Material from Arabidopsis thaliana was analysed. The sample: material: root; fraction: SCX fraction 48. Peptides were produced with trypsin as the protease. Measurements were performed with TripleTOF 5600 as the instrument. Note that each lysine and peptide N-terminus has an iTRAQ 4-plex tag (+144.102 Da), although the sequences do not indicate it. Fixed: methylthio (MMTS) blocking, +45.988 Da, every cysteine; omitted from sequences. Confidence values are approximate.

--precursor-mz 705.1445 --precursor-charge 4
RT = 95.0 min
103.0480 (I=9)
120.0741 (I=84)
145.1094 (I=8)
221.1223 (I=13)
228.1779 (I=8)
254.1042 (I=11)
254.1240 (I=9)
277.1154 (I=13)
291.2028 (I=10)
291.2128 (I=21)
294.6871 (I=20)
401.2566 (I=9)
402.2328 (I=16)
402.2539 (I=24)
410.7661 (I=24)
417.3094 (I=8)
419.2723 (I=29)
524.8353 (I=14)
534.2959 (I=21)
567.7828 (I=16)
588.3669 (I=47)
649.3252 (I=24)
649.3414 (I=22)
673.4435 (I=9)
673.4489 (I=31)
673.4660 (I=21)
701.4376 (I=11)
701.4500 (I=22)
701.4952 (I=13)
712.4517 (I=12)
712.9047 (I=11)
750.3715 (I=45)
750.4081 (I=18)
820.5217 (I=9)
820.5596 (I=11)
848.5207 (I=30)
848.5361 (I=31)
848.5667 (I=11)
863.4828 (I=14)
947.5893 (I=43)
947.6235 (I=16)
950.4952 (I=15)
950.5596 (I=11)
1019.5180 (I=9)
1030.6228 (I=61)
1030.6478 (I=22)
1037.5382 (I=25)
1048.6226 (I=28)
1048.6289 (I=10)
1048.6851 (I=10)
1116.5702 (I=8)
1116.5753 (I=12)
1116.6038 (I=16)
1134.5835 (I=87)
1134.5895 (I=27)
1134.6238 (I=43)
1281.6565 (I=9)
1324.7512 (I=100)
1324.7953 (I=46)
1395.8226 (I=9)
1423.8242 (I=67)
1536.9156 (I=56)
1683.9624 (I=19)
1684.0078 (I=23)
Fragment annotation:
145.11  intact tag
277.12  internal FE
291.21  y1
294.69  b3++
402.25  y2-NH3
417.31  b1
419.27  y2
534.30  y3
567.78  y9++
588.37  b3
649.33  y4
701.45  b4
750.37  y5
820.52  a5
848.52  b5
947.59  b6
950.50  y7
1019.52  y8-H2O
1030.62  b7-H2O
1037.54  y8
1048.63  b7
1116.57  y9-H2O
1134.58  y9
1281.66  y10
1324.75  b9
1395.82  a10
1423.82  b10
1536.92  b11
1683.96  b12
Peptide call: KGNLFVTFEVLFPSSLTDDQK, probability 0.99
Chemical formula: C122[13C]9H205N28[15N]3O37; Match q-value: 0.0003; From protein: DnaJ protein ERDJ3B (ERDJ3B, Q9LZK5); Protein's organism: Arabidopsis thaliana; Precursor neutral mass: 2816.549 Da